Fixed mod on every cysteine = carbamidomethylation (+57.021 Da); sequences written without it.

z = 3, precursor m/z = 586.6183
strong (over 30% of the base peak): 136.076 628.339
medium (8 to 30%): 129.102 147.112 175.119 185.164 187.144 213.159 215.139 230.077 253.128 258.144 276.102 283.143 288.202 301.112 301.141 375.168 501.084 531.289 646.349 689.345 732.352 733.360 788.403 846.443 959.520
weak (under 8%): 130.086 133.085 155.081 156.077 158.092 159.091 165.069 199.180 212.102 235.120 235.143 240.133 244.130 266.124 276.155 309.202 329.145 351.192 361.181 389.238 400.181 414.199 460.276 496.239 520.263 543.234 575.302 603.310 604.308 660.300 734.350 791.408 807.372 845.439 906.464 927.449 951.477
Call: M(ox)QVEGVFYVNDALEK, probability 99%
Backbone bonds with an ion: 10 of 14; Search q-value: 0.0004; Protein match: RNA-splicing ligase RtcB homolog (Rtcb, Q6AYT3); Peptide ends: one end was not made by the enzyme; Residues the ladder does not order: M1-Q2, E4-V6, Y8-V9
Fragment ions: {"y1": 147.112, "y2": 276.155, "y3": 389.238, "y4": 460.276, "y5": 575.302, "y6": 689.345, "y8": 951.477, "b2": 276.102, "b3": 375.168, "b6": 660.300, "b7": 807.372, "y1-H2O": 129.102, "y1-NH3": 130.086, "y2-H2O": 258.144, "y13-NH3++": 733.360, "b2-CH4SO": 212.102, "internal NDA": 301.112, "internal VND": 329.145, "internal VNDA": 400.181, "internal QVEG": 414.199, "imm. Y": 136.076}

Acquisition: The sample under study is from Rattus norvegicus. Conditions of this sample: material: bone marrow mesenchymal stem cells (lysate); pull-down: IgG control; extract: immunoprecipitate. The digestion used trypsin. Measurements were performed with Q Exactive as the instrument. Processing: isotope clusters collapsed and converted to charge 1; other peaks left as measured.